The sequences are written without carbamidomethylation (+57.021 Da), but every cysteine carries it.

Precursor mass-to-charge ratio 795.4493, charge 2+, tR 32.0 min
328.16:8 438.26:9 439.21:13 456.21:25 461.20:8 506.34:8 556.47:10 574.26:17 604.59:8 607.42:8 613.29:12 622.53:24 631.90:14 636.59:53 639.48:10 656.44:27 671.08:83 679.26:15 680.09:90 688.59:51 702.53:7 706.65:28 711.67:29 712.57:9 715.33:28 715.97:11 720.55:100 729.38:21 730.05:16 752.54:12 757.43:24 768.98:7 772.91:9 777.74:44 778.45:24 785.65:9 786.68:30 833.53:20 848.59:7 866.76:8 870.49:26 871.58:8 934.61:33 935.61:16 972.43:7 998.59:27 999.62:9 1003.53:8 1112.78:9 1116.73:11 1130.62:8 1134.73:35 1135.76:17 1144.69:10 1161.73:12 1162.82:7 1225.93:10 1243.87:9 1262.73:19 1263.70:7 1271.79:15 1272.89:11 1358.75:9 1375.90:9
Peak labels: 456.21 -> y4; 656.44 -> y6 +SL; 757.43 -> y7 +T; 870.49 -> y8 +L; 998.59 -> y9 +K; 1161.73 -> y10 +Y; 1262.73 -> y11 +T; 631.90 -> y11 2+; 1375.90 -> y12 +I; 688.59 -> y12 2+; 328.16 -> b3 +TII; 720.55 -> b6 +TYK; 833.53 -> b7 +L; 934.61 -> b8 +T; 1134.73 -> b10 +SL; 1271.79 -> b11 +H; 636.59 -> b11 2+; 680.09 -> b12 2+ +S; 438.26 -> y4-H2O; 439.21 -> y4-NH3; 1144.69 -> y10-NH3; 702.53 -> b6-H2O; 1003.53 -> b9-H2O; 1116.73 -> b10-H2O; 671.08 -> b12-H2O 2+; 1358.75 -> b12 or y12-NH3; 786.68 -> precursor-H2O 2+; 871.58 -> y8 13C; 935.61 -> b8 13C; 999.62 -> y9 13C; 1135.76 -> b10 13C; 1162.82 -> y10 13C; 1263.70 -> y11 13C; 1272.89 -> b11 13C
Proposed peptide: TIITYKLTSLHSVN (prob. 65%) or TLITYKLTSLHSVN (prob. 35%)
Mass alone cannot separate the I and L versions.

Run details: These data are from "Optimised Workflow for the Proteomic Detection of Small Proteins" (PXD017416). organism=Bacillus subtilis subsp. subtilis str. 168. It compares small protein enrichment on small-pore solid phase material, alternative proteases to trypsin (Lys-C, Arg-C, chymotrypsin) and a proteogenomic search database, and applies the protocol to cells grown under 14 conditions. Proteins were subjected to digestion with trypsin. Fragmentation technique: CID. Fragments were measured at unit resolution, so match them within 0.5 m/z.